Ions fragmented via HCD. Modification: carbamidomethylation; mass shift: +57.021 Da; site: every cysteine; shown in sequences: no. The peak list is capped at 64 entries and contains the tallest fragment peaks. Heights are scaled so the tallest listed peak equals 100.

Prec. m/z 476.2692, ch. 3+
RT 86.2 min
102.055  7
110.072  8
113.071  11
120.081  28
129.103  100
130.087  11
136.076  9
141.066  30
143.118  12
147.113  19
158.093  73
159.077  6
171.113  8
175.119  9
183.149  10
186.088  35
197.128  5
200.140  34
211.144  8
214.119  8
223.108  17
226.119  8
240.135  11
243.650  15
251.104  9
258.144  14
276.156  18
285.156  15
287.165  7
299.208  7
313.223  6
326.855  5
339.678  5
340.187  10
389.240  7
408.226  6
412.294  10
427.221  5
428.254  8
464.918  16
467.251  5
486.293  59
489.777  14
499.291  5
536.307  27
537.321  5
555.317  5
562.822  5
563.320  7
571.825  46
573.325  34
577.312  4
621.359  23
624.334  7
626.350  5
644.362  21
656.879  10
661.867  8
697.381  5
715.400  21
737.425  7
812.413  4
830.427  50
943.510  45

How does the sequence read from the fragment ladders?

Neutral mass 1425.786 Da (precursor m/z 476.2692, 3+).

y series read C-terminus first; origin at water plus a proton (19.018):
y1 147.113: +128.095 = K
y2 276.156: +129.043 = E
y3 389.240: +113.084 = L/I
y4 486.293: +97.053 = P
y5 573.325: +87.032 = S
y6 644.362: +71.037 = A
y7 715.400: +71.038 = A
y8 830.427: +115.027 = D
y9 943.510: +113.083 = L/I
Intact peptide (MH+) less the final y ion: 483.28 = a gap, left open

b series, N-terminal end first, starting from the mass of a proton (1.007):
b2 186.088: +185.081 = possibly A + N, or G + Q
b3 285.156: +99.068 = V

Given the precursor mass, the b ion at 285.156 and the y ion at 943.510 break bonds that are 199.13 apart: possibly A + K

Combined: <gap 185.081>V<gap 199.13>LDAASPLEK. These steps give only the mass of each gap. L is written for L/I.

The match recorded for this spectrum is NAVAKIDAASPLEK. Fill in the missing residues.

185.081 Da is NA, whose residues add up to 185.080.
199.13 Da is AK, whose residues add up to 199.132.
Total: 1425.783 Da calculated, 1425.786 Da from the precursor.

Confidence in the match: near certain
Marked peaks: y(1)-H2O = 129.10 | a(2) = 158.09 | y(4) = 486.29 | y(8) = 830.43 | y(11)²⁺ = 571.83 | y(9) = 943.51 | b(2) = 186.09 | int. AK = 200.14 | y(5) = 573.33 | int. AS-H2O = 141.07 | y(10)²⁺ = 536.31 | y(12)²⁺ = 621.36 | y(6) = 644.36 | y(7) = 715.40 | y(1) = 147.11 | y(2) = 276.16 | y(4)²⁺ = 243.65 | b(3) = 285.16 | y(2)-H2O = 258.14 | int. AV-CO = 143.12 | y(1)-NH3 = 130.09 | y(13)²⁺ = 656.88 | int. PLE = 340.19 | int. PL-CO = 183.15 | int. VAKI = 412.29 | int. AKID = 428.25 | int. AV = 171.11 | int. PL = 211.14 | y(5)²⁺ = 287.17 | y(3) = 389.24 | int. VAK = 299.21 | y(11)-H2O²⁺ iso1 = 563.32 | imm E = 102.06 | int. AKI = 313.22 | int. AS = 159.08 | int. SPLE = 427.22 | y(6)-H2O = 626.35 | y(5)-H2O = 555.32 | y(11)-H2O²⁺ = 562.82 | y(8)-H2O = 812.41